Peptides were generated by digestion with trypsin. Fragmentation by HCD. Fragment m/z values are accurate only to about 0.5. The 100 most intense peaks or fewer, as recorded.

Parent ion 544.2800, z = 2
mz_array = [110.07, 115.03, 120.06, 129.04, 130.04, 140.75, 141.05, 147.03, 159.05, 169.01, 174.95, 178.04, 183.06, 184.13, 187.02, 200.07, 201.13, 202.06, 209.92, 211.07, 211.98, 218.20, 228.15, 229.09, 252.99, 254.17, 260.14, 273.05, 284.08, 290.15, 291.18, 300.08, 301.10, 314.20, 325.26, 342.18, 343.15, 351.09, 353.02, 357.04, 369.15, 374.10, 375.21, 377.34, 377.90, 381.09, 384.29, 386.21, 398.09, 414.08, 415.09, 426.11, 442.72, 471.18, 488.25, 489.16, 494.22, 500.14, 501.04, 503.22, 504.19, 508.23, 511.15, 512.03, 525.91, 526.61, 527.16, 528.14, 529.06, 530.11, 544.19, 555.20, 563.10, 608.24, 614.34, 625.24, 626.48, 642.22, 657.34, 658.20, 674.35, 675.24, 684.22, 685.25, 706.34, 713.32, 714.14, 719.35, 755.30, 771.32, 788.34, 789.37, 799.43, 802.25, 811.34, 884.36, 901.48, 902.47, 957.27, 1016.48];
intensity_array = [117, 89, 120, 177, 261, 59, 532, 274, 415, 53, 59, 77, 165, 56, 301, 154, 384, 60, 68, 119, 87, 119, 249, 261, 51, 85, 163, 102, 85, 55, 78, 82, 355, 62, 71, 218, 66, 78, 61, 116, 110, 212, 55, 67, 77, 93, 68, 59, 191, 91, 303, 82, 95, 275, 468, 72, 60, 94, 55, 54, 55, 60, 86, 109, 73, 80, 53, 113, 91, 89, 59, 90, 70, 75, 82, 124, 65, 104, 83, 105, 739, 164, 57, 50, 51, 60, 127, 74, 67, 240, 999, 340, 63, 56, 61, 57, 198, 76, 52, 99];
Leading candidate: ADLNWNNLK - almost certain
Chemical formula: C48H74N14O15
Calculated monoisotopic mass: 1086.5458 Da
Mass error: -0.3 ppm
Matched intensity: 41%
Measured neutral mass: 1086.545 Da
Assigned peaks: y1-H2O (129.04); y1-NH3 (130.04); y1 (147.03); b2-H2O (169.01); b2 (187.02); y2 (260.14); b3 (300.08); y3 (374.10); y3 iso1 (375.21); b4 (414.08); y4-NH3 (471.18); y4 (488.25); y4 iso1 (489.16); y5-NH3 (657.34); y5 (674.35); y5 iso1 (675.24); b6 (714.14); y6-NH3 (771.32); y6 (788.34); y6 iso1 (789.37); b7-NH3 (811.34); y7-NH3 (884.36); y7 (901.48); y7 iso1 (902.47); y8 (1016.48)